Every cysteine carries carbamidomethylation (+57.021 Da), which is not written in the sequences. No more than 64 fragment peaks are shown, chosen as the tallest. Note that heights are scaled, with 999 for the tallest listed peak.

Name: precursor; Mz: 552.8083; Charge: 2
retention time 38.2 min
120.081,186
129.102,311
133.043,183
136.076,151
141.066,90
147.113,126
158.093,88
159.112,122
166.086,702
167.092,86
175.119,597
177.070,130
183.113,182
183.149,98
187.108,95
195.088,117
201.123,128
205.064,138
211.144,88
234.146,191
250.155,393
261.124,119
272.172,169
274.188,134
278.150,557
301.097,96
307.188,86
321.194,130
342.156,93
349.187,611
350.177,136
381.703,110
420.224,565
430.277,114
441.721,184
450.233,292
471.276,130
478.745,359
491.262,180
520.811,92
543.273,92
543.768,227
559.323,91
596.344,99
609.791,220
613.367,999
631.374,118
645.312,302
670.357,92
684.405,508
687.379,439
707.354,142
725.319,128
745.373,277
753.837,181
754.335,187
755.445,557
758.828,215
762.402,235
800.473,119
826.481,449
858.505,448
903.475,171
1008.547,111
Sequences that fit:
#1 VM(ox)GGINLAVSK | 0.90
Modifications: oxidation on M2
Chemical formula: C47H85N13O15S
Mass error: +1.1 ppm
Intensity explained: 17%
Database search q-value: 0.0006
Observed mass: 1103.602 Da
Identified fragments: 129.102 y1-H2O, 147.113 y1, 183.113 b2-CH4SO, 234.146 y2, 307.188 y6-H2O²⁺, 520.811 precursor-CH4SO²⁺, 613.367 y6-H2O, 631.374 y6, 858.505 y9

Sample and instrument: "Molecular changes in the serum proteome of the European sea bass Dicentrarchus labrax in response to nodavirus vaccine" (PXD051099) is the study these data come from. The sample comes from Dicentrarchus labrax. Digest: trypsin. Acquisition instrument: Orbitrap Exploris 480.